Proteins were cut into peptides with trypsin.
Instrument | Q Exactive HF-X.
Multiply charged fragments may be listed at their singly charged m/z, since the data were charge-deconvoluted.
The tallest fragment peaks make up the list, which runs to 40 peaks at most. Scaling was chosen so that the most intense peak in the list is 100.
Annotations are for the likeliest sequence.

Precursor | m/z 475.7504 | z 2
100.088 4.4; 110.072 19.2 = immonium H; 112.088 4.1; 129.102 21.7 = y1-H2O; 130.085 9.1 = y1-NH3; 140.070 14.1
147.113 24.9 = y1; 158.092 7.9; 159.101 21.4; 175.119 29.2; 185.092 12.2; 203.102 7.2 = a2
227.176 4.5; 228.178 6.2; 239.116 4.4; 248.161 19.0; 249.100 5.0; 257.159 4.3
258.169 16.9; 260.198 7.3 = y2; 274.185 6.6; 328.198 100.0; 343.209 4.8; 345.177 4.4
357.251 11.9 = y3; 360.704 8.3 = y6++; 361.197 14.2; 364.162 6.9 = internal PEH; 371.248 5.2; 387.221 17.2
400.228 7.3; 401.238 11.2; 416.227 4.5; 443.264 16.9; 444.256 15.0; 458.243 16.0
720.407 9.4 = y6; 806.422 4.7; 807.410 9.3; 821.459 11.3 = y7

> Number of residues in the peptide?
Length: 8 residues.

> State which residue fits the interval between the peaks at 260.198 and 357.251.
Between the peaks lies a gap of 97.053, matching proline (P), for which the residue mass is 97.053.

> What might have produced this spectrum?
{"ETPEHPLK": "99%"}